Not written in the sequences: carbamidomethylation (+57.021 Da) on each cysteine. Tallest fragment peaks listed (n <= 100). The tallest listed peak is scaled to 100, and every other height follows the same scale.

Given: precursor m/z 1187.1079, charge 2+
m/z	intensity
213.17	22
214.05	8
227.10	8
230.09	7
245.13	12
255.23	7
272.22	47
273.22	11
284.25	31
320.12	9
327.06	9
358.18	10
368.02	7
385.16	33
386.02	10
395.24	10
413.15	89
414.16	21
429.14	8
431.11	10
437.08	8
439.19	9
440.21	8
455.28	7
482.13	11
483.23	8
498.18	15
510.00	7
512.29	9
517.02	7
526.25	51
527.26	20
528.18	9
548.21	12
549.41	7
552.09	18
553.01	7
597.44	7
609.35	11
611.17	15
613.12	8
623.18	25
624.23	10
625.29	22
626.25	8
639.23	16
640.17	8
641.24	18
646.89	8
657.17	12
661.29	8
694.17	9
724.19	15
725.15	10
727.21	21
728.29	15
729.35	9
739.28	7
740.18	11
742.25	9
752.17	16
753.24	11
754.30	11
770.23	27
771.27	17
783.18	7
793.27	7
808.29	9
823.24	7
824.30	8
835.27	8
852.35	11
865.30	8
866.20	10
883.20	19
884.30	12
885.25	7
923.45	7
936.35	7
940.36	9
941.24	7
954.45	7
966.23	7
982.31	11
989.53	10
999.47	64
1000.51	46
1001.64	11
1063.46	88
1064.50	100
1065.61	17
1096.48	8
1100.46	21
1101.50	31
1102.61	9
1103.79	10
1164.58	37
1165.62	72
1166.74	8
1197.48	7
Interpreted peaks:
272.22 y2 +PR
385.16 y3 +L
548.21 y4 +Y
661.29 y5 +L
808.29 y6 +M(+15.99)
1063.46 y9 +PGT
1164.58 y10 +T
639.23 y11²⁺ +L
245.13 b2 +ED
358.18 b3 +L
455.28 b4 +P
641.24 b6 +DA
770.23 b7 +E
883.20 b8 +I
982.31 b9 +V
1096.48 b10 +N
437.08 b4-H2O
552.09 b5-H2O
623.18 b6-H2O
752.17 b7-H2O
865.30 b8-H2O
613.12 a6
742.25 a7
954.45 a9
386.02 y3 M+1
553.01 b5-H2O M+1
624.23 b6-H2O M+1
771.27 b7 M+1
884.30 b8 M+1
Suggested sequence: EDLPDAEIVNLTPGTM(+15.99)LYLPR
Certainty: secure
Modified residues: oxidation on M16
Chemical formula: C105H169N25O35S
Theoretical neutral mass: 2372.1934 Da
Precursor error: +3.3 ppm
Share of listed intensity explained: 31%
Protein: Uncharacterized protein YxbC (yxbC, P46327)
Residues whose order the peaks leave open: E1-D2, D5-A6, P13-T15, P20-R21

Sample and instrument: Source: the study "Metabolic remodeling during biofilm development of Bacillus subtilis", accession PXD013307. In terms of species, the sample is from Bacillus subtilis subsp. subtilis NCIB 3610 = ATCC 6051 = DSM 10. The sample: strain: NCIB 3610; material: pellicle biofilm cells; time: 28 h. Digested with trypsin. For these spectra the fragmentation method was HCD. Fragment masses are of low resolution, good to about 0.5 m/z.